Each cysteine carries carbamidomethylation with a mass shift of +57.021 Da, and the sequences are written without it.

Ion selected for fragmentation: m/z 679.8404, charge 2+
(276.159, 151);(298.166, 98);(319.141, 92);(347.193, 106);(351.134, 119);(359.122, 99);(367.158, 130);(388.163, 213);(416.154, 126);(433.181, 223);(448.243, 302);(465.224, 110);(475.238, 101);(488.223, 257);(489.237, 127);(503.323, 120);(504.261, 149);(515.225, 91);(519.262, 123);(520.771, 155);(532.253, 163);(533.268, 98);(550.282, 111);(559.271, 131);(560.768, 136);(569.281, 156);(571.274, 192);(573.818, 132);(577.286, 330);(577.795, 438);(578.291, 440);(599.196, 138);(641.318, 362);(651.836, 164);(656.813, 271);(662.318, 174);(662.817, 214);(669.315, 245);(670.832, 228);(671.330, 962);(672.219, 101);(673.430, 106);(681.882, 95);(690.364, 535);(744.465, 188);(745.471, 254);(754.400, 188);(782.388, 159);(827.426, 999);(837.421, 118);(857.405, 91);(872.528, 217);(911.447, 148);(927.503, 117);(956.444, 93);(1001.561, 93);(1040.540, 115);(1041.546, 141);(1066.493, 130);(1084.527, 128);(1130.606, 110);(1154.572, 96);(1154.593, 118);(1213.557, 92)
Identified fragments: 276.159: y2 +EK, 347.193: y3 +A, 448.243: y4 +T, 577.286: y5 +E, 690.364: y6 +L, 827.426: y7 +H, 1040.540: y9 +NV, 520.771: y9^2, 1154.572: y10 +N, 577.795: y10^2, 319.141: b3 +GFN, 433.181: b4 +N, 532.253: b5 +V, 669.315: b6 +H, 782.388: b7 +L, 911.447: b8 +E, 559.271: y5-H2O, 569.281: y10-NH3^2, 416.154: b4-NH3, 515.225: b5-NH3, 1066.493: b10-NH3, 533.268: b10-H2O^2, 504.261: a5, 641.318: a6, 754.400: a7, 670.832: parent-H2O^2, 671.330: parent-NH3^2, 465.224: int NNVH, 1041.546: y9+i
Interpretation: GFNNVHLETAEK
ID confidence: 99%
Modified residues: none; Formula: C59H91N17O20; Monoisotopic mass: 1357.6626 Da; Error: +2.7 ppm; Cleavages seen: 9 of 11; Cleavage: one end was not made by the enzyme

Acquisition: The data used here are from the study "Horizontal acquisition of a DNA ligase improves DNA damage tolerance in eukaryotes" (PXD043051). Origin (species): Adineta vaga. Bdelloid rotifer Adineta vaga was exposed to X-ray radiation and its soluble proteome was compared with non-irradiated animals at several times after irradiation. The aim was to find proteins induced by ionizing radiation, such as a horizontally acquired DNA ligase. Enzyme: trypsin. The instrument in this experiment was timsTOF Pro.